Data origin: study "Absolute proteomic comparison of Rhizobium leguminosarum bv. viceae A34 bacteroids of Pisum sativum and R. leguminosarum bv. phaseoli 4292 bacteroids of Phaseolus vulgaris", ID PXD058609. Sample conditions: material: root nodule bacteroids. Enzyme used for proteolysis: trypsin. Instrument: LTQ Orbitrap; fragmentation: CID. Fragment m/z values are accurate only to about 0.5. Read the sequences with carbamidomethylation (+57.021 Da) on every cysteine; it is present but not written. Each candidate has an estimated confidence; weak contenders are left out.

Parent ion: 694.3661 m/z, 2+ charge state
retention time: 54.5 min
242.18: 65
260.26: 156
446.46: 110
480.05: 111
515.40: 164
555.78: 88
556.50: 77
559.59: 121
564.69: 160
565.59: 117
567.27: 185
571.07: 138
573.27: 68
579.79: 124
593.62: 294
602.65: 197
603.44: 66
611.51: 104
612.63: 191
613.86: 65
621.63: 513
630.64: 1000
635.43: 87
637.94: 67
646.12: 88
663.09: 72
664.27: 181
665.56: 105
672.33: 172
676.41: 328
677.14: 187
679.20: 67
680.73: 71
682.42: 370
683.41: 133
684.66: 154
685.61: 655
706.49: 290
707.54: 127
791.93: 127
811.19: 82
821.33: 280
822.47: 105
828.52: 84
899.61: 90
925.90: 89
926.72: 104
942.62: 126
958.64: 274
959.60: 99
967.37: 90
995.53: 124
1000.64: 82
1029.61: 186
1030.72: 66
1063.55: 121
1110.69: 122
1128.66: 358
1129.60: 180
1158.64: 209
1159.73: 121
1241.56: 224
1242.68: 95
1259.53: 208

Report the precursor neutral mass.
Take the m/z, subtract 1.00728, multiply what remains by 2, and you get 1386.718 Da.

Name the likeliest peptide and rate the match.
#1 KTEAHDFLGELK (prob. 99%)

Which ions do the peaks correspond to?
242.18 y2-H2O, 260.26 y2, 446.46 y4, 480.05 y8^2+, 515.40 y9^2+, 559.59 y5, 567.27 b5, 621.63 b11^2+ or y11-H2O^2+, 630.64 y11^2+, 664.27 b6-H2O, 682.42 b6, 683.41 b6 isotope, 685.61 precursor-H2O^2+, 706.49 y6, 707.54 y6 isotope, 821.33 y7, 822.47 y7 isotope, 942.62 b8, 958.64 y8, 959.60 y8 isotope, 1029.61 y9, 1030.72 y9 isotope, 1110.69 b10-H2O, 1128.66 b10, 1129.60 b10 isotope, 1158.64 y10, 1159.73 y10 isotope, 1241.56 b11, 1242.68 b11 isotope, 1259.53 y11

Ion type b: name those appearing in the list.
b5, b6, b8, b10 and b11.